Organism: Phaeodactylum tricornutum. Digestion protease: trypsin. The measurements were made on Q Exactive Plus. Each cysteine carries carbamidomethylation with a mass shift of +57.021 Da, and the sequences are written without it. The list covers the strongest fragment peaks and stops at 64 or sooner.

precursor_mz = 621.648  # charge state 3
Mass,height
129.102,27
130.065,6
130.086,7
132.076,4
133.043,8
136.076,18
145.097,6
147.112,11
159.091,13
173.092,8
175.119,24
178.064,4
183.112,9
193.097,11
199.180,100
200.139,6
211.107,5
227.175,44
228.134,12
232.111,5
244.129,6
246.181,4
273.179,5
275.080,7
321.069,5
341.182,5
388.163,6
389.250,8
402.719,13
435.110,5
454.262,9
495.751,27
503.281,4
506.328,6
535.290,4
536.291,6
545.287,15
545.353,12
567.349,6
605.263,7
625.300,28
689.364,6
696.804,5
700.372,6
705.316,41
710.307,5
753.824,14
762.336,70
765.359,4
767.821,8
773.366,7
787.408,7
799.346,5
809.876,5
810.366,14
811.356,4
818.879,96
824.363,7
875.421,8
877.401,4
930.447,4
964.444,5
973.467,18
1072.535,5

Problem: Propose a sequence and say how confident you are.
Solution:
1. LILNCCVGESGDRLTR (confidence 0.99)

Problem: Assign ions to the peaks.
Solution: 133.043 is immonium C(cam) | 175.119 is y1 | 199.180 is a2 | 200.139 is LN-28 internal | 227.175 is b2 | 228.134 is LN internal | 273.179 is y4^2 | 275.080 is NC internal | 321.069 is CC internal | 388.163 is LNC internal | 389.250 is y3 | 402.719 is y7^2 | 435.110 is NCC internal | 495.751 is y9^2 | 545.287 is y10^2 | 545.353 is y4 | 625.300 is y11^2 | 696.804 is y12-17^2 | 700.372 is y6-17 | 705.316 is y12^2 | 753.824 is y13-17^2 | 762.336 is y13^2 | 787.408 is y7-17 | 809.876 is y14-18^2 | 810.366 is y14-17^2 | 818.879 is y14^2 | 875.421 is y15^2 | 930.447 is b8 | 973.467 is y9-17 | 1072.535 is y10-17

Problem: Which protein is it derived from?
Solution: 50S ribosomal protein L5, chloroplastic (PTTT1_LOCUS32533, A0A8J9SAR4), residues 17 to 32.

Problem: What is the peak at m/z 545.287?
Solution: It is y10^2 at m/z 545.287: the last 10 residues (VGESGDRLTR), charge 2+.

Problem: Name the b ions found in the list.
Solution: b2 and b8.